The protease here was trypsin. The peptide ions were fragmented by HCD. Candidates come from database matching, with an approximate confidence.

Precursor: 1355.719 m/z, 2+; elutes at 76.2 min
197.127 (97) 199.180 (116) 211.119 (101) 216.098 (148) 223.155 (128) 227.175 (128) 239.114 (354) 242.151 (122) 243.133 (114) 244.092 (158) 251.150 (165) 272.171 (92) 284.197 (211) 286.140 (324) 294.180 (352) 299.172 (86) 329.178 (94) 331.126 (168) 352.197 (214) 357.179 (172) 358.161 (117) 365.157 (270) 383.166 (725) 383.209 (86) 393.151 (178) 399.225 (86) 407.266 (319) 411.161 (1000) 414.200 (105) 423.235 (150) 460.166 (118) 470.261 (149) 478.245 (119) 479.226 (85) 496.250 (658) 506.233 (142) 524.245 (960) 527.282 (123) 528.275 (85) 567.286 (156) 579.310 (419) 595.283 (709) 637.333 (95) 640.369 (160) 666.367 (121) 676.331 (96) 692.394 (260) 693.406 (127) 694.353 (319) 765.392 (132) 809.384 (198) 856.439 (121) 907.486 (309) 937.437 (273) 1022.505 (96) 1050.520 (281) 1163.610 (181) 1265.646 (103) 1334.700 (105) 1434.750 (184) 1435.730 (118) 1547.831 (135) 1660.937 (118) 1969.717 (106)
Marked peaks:
294.18	y2
407.27	y3
579.31	y5
692.39	y6
907.49	y8
1022.51	y9
1434.75	y13
1547.83	y14
1660.94	y15
411.16	b4
524.25	b5
595.28	b6
694.35	b7
809.38	b8
937.44	b9
1050.52	b10
1163.61	b11
393.15	b4-H2O
506.23	b5-H2O
676.33	b7-H2O
383.17	a4
496.25	a5
567.29	a6
199.18	int(LI-CO)
211.12	int(TH-CO)
216.10	int(SQ)
223.16	int(HL-CO)
227.18	int(LI)
239.11	int(TH)
242.15	int(QL)
243.13	int(LE)
244.09	int(DQ)
251.15	int(HL)
284.20	int(LAV)
286.14	int(AVD)
299.17	int(QIG)
331.13	int(DSQ)
352.20	int(THL)
357.18	int(DQL)
358.16	int(LED)
399.23	int(LAVD)
414.20	int(AVDQ)
423.24	int(THLA)
460.17	int(EDSQ)
470.26	int(DQLI)
Possible sequences:
1. GDTHLAVDQLILGILEDSQIGDLFK, probability 99%
Mods: none
Elemental formula: C121H196N30O40
Monoisotopic mass: 2709.4225 Da
Share of listed intensity explained: 84%